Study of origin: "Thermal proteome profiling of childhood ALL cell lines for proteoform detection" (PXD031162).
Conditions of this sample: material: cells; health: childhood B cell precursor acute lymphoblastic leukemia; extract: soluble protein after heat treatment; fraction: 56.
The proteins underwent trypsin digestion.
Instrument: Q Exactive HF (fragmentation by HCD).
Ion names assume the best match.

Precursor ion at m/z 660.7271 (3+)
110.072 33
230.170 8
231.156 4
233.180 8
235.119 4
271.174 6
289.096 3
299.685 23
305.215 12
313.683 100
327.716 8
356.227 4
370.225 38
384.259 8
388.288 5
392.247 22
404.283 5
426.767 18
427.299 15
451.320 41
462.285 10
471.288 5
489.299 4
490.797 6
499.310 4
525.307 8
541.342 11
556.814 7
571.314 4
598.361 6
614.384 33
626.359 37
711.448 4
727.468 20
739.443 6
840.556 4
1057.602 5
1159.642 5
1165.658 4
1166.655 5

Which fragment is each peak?
110.072 = imm H, 235.119 = int. PH, 289.096 = int. AGC(cam), 305.215 = intact tag, 313.683 = b3++, 370.225 = b4++, 392.247 = b1, 426.767 = b5++, 451.320 = y1, 462.285 = b6++, 471.288 = b2-H2O, 489.299 = b2, 490.797 = b7++, 598.361 = a3, 614.384 = y2, 626.359 = b3, 711.448 = a4, 727.468 = y3, 739.443 = b4, 840.556 = y4, 1057.602 = y6

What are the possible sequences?
(tmtpro)-SPHILAGC(cam)ILYK(tmtpro)
Reliability: 99%

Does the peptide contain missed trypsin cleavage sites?
Missed sites: 0.

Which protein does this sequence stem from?
BLOC-3 complex member HPS4 (HPS4, Q9NQG7), residues 186 to 197.

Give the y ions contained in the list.
y1, y2, y3, y4 and y6.